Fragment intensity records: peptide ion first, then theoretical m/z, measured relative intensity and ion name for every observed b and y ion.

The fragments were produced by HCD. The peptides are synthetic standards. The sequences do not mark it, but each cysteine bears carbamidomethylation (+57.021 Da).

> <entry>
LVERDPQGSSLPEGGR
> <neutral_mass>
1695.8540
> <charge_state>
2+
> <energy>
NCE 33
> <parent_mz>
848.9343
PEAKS
175.119 [94] <y1>, 213.160 [66] <b2>, 289.162 [265] <y3>, 342.202 [22] <b3>, 498.303 [69] <b4>, 515.257 [199] <y5>,
542.773 [32] <y11^2+>, 613.330 [827] <b5>, 628.341 [52] <y6>, 678.337 [225] <y13^2+>, 715.373 [36] <y7>, 742.858 [23] <y14^2+>,
802.405 [36] <y8>, 838.442 [50] <b7>, 859.427 [80] <y9>, 1069.527 [39] <b10>, 1084.538 [999] <y11>, 1182.611 [205] <b11>,
1199.565 [104] <y12>, 1408.707 [128] <b13>, 1522.750 [50] <b15>
END

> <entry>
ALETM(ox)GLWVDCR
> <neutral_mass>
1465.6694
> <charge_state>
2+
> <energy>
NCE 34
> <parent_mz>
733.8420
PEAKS
175.119 [129] <y1>, 185.128 [346] <b2>, 314.171 [63] <b3>, 335.150 [999] <y2>, 415.219 [39] <b4>, 450.177 [260] <y3>,
549.245 [286] <y4>, 577.260 [11] <y9^2+>, 619.276 [28] <b6>, 732.360 [11] <b7>, 735.324 [747] <y5>, 848.408 [143] <y6>,
905.430 [685] <y7>, 1052.465 [101] <y8>, 1153.513 [113] <y9>, 1282.555 [71] <y10>
END

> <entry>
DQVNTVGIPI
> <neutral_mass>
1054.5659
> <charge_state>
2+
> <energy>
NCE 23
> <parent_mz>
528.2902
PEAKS
132.102 [31] <y1>, 229.155 [999] <y2>, 244.093 [29] <b2>, 343.161 [24] <b3>, 457.204 [13] <b4>, 558.252 [20] <b5>,
657.320 [23] <b6>, 714.342 [64] <b7>, 827.426 [202] <b8>
END

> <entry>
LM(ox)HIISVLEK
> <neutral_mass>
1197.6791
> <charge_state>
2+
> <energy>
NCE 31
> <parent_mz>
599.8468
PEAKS
147.113 [368] <y1>, 261.127 [213] <b2>, 276.155 [160] <y2>, 389.239 [153] <y3>, 398.186 [232] <b3>, 469.787 [999] <y8^2+>,
488.308 [52] <y4>, 511.270 [140] <b4>, 543.305 [290] <y9^2+>, 575.340 [217] <y5>, 624.354 [89] <b5>, 688.424 [561] <y6>,
711.386 [24] <b6>, 801.508 [409] <y7>, 810.454 [75] <b7>, 923.538 [63] <b8>, 938.567 [671] <y8>, 1052.581 [49] <b9>
END

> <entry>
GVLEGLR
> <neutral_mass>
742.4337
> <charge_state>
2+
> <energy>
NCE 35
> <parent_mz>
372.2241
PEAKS
157.097 [252] <b2>, 175.119 [366] <y1>, 270.181 [25] <b3>, 288.203 [30] <y2>, 345.224 [766] <y3>, 474.267 [769] <y4>,
569.329 [17] <b6>, 587.351 [999] <y5>
END

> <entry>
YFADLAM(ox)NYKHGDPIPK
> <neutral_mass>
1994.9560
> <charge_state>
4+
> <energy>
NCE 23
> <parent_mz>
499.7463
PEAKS
147.113 [13] <y1>, 244.166 [107] <y2>, 311.139 [175] <b2>, 382.176 [15] <b3>, 439.220 [6] <y11^3+>, 454.302 [113] <y4>,
462.899 [36] <y12^3+>, 497.203 [11] <b4>, 500.594 [141] <y13^3+>, 514.894 [26] <b13^3+>, 538.936 [123] <y14^3+>, 547.245 [7] <b14^3+>,
562.615 [999] <y15^3+>, 569.329 [6] <y5>, 584.809 [38] <y10^2+>, 610.287 [12] <b5>, 611.638 [257] <y16^3+>, 617.284 [52] <b10^2+>,
626.351 [24] <y6>, 658.327 [67] <y11^2+>, 681.324 [10] <b6>, 693.845 [119] <y12^2+>, 750.387 [61] <y13^2+>, 763.410 [8] <y7>,
771.838 [14] <b13^2+>, 807.901 [65] <y14^2+>, 843.419 [17] <y15^2+>, 876.906 [9] <b15^2+>
END

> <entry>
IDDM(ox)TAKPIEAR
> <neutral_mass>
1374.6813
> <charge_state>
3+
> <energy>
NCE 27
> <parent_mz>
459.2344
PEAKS
175.119 [22] <y1>, 229.118 [64] <b2>, 246.156 [155] <y2>, 293.171 [66] <y5^2+>, 344.145 [13] <b3>, 357.219 [15] <y6^2+>,
375.199 [35] <y3>, 443.261 [28] <y8^2+>, 488.283 [21] <y4>, 516.779 [83] <y9^2+>, 574.292 [266] <y10^2+>, 585.336 [308] <y5>,
631.806 [999] <y11^2+>, 663.265 [10] <b6>, 713.430 [74] <y6>, 784.468 [53] <y7>, 885.515 [36] <y8>, 888.413 [4] <b8>
END

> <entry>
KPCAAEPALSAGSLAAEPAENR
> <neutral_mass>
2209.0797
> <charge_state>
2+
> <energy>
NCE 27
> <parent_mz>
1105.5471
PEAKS
175.119 [59] <y1>, 226.155 [131] <b2>, 289.162 [127] <y2>, 386.186 [57] <b3>, 457.223 [97] <b4>, 528.260 [189] <b5>,
586.294 [610] <y5>, 657.302 [991] <b6>, 715.337 [118] <y6>, 786.374 [124] <y7>, 825.392 [84] <b8>, 857.411 [124] <y8>,
938.476 [155] <b9>, 970.495 [60] <y9>, 992.973 [62] <y20^2+>, 1025.508 [102] <b10>, 1041.500 [220] <y21^2+>, 1057.527 [51] <y10>,
1096.546 [894] <b11>, 1114.549 [165] <y11>, 1185.586 [122] <y12>, 1272.618 [231] <y13>, 1385.702 [99] <y14>, 1424.720 [55] <b15>,
1495.757 [40] <b16>, 1553.792 [999] <y16>, 1624.800 [201] <b17>, 1682.834 [119] <y17>, 1753.871 [77] <y18>, 1824.909 [54] <y19>,
1984.939 [46] <y20>
END

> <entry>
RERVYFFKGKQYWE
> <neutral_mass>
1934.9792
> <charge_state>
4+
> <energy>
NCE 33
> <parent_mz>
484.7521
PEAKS
148.060 [999] <y1>, 221.630 [84] <b3^2+>, 271.164 [21] <b4^2+>, 286.151 [28] <b2>, 334.140 [82] <y2>, 352.696 [95] <b5^2+>,
395.217 [42] <b9^3+>, 426.230 [334] <b6^2+>, 437.916 [202] <b10^3+>, 480.602 [310] <b11^3+>, 499.764 [372] <b7^2+>, 534.956 [837] <b12^3+>,
563.811 [273] <b8^2+>, 592.322 [78] <b9^2+>, 596.983 [542] <b13^3+>, 656.370 [200] <b10^2+>, 720.399 [146] <b11^2+>, 801.931 [71] <b12^2+>,
810.378 [44] <y6>, 851.452 [12] <b6>
END

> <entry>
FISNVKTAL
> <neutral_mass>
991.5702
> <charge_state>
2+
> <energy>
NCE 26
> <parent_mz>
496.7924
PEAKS
132.102 [80] <y1>, 203.139 [23] <y2>, 261.160 [262] <b2>, 304.187 [9] <y3>, 348.192 [29] <b3>, 366.716 [8] <y7^2+>,
395.727 [6] <b7^2+>, 423.258 [15] <y8^2+>, 431.245 [9] <b8^2+>, 432.282 [102] <y4>, 462.235 [11] <b4>, 531.350 [45] <y5>,
561.303 [22] <b5>, 645.393 [74] <y6>, 689.398 [6] <b6>, 732.425 [999] <y7>, 790.446 [22] <b7>, 845.509 [58] <y8>,
861.483 [51] <b8>
END

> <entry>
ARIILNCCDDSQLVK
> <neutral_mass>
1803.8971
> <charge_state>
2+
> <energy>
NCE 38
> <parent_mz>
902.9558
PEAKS
147.113 [972] <y1>, 228.146 [227] <b2>, 246.181 [480] <y2>, 341.230 [304] <b3>, 359.265 [271] <y3>, 421.239 [117] <b7^2+>,
454.314 [739] <b4>, 567.398 [851] <b5>, 574.356 [176] <y5>, 616.282 [125] <b10^2+>, 659.798 [86] <b11^2+>, 681.441 [722] <b6>,
689.383 [70] <y6>, 841.471 [335] <b7>, 1001.502 [153] <b8>, 1116.529 [549] <b9>, 1231.556 [999] <b10>, 1318.588 [430] <b11>,
1446.646 [660] <b12>, 1559.730 [131] <b13>
END